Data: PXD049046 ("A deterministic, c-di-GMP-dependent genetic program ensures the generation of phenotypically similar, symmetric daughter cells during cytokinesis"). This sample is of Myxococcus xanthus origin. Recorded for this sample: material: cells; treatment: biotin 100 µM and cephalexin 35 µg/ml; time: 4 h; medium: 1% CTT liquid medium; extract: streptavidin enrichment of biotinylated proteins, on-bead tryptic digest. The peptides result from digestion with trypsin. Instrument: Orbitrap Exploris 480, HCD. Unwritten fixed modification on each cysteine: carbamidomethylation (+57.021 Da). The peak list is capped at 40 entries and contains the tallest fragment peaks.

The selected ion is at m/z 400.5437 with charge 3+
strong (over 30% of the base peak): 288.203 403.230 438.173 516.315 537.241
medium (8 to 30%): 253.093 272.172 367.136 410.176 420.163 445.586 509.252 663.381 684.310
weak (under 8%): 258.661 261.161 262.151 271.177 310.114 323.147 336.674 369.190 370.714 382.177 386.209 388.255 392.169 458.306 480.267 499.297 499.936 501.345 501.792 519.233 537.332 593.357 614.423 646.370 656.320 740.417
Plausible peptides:
- DHGGAVFIDLR (0.99)
Modified residues: none
Chemical formula: C53H82N16O16
Calculated monoisotopic mass: 1198.6095 Da
Precursor mass error: -0.2 ppm
Bonds covered: 8 of 10
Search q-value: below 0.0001
Source protein: Aspartate--tRNA(Asp/Asn) ligase (aspS, A0A7Y4MUL5)
Protein's organism: Myxococcus xanthus
Neutral mass: 1198.609 Da
Residues whose order the peaks leave open: D1-H2, L10-R11
Annotated peaks: 288.203 y2; 438.173 b5; 403.230 y3; 537.241 b6; 516.315 y4; 663.381 y5; 253.093 b2; 684.310 b7; 367.136 b4; 410.176 a5; 420.163 b5-H2O; 271.177 y2-NH3; 310.114 b3; 656.320 a7; 323.147 internal-HGGA; 258.661 y4++; 261.161 internal-FI; 519.233 b6-H2O